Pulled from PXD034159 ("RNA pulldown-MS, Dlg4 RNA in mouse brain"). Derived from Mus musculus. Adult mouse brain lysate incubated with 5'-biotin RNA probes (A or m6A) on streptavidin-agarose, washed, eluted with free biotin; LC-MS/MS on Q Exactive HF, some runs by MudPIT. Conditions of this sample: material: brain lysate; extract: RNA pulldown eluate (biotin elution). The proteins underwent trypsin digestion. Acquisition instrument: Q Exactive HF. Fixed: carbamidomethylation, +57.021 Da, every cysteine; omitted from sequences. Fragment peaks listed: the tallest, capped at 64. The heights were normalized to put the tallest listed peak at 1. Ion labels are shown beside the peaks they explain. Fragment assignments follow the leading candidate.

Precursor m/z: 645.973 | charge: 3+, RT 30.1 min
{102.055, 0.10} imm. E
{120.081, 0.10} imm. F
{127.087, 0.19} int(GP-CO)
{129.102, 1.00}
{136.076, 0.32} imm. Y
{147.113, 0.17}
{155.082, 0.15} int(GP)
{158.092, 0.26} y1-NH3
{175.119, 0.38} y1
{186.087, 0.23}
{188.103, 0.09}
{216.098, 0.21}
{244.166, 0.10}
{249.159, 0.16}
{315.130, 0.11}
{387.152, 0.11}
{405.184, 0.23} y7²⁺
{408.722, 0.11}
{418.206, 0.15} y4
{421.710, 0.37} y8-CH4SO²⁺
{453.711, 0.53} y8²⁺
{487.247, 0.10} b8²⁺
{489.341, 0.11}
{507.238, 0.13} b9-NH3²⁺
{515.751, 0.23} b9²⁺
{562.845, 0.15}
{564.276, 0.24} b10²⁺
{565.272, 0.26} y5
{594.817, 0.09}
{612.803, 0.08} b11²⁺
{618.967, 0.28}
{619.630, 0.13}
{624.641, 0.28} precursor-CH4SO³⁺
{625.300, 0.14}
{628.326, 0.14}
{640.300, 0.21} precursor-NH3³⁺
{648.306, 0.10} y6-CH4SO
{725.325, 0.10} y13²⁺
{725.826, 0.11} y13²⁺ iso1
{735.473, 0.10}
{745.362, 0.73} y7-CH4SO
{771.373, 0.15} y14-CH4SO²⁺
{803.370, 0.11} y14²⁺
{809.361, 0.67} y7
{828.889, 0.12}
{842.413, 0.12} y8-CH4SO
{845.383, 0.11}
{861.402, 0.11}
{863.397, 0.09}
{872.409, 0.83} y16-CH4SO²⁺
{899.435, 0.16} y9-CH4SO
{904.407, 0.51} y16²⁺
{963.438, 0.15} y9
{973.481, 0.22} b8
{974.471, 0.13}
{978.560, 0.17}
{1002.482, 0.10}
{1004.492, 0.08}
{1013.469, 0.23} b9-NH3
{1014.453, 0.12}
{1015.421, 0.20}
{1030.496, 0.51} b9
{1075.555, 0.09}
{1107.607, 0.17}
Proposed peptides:
1) KSDRPPYEGPPM(ox)FGGER (confident)
Mods: oxidation on M12
Elemental formula: C84H126N24O27S
Monoisotopic mass: 1934.8945 Da
Explained intensity: 65%
Source protein: YLP motif-containing protein 1 (Ylpm1, Q9R0I7)
Observed mass: 1934.897 Da
Order not fixed by the main ion series: S2-D3, P5-E8, G14-E16